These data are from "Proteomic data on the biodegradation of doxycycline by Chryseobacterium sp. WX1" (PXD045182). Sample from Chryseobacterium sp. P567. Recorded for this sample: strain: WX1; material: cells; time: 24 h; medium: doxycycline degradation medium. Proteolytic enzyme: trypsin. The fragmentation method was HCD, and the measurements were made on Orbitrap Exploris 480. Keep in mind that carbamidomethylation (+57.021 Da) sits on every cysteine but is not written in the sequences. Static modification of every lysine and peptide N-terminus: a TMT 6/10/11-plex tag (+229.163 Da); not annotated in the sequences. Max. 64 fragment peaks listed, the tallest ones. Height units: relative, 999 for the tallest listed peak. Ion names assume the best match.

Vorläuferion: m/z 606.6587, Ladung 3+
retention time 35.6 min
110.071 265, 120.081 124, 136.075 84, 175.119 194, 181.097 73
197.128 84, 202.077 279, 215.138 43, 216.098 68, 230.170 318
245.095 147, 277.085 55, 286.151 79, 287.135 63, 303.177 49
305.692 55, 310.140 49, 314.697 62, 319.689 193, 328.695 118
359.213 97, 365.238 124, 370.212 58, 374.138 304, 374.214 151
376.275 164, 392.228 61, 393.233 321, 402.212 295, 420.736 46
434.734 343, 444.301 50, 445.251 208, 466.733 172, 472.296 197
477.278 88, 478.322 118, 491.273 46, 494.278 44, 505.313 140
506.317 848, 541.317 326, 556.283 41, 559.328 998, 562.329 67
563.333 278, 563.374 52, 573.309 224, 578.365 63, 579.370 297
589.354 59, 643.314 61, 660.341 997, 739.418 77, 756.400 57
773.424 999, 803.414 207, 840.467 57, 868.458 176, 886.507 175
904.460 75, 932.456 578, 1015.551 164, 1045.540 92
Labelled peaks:
175.12 → y1 +R
303.18 → y2 +Q
374.21 → y3 +A
445.25 → y4 +A
573.31 → y5 +Q
660.34 → y6 +S
773.42 → y7 +I
886.51 → y8 +I
1015.55 → y9 +E
359.21 → b1 +E
472.30 → b2 +I
559.33 → b3 +S
803.41 → b5 +PM(ox)
932.46 → b6 +E
1045.54 → b7 +I
286.15 → y2-NH3
556.28 → y5-NH3
643.31 → y6-NH3
756.40 → y7-NH3
541.32 → b3-H2O
739.42 → b5-CH4SO
868.46 → b6-CH4SO
444.30 → a2
904.46 → a6
216.10 → internal SQ
245.10 → internal PM(ox)
277.09 → internal M(ox)E
287.14 → internal SQA
374.14 → internal PM(ox)E
230.17 → intact tag
Likeliest peptide: EISPM(ox)EIISQAAQR
Assignment confidence: very high
Mods: oxidation on M5 | Elemental formula: C74[13C]4H133N20[15N]O26S | Monoisotopic mass: 1816.9556 Da | Precursor error: -0.7 ppm | Share of listed intensity explained: 58% | Measured neutral mass: 1816.954 Da | Order not fixed by the main ion series: P4-M5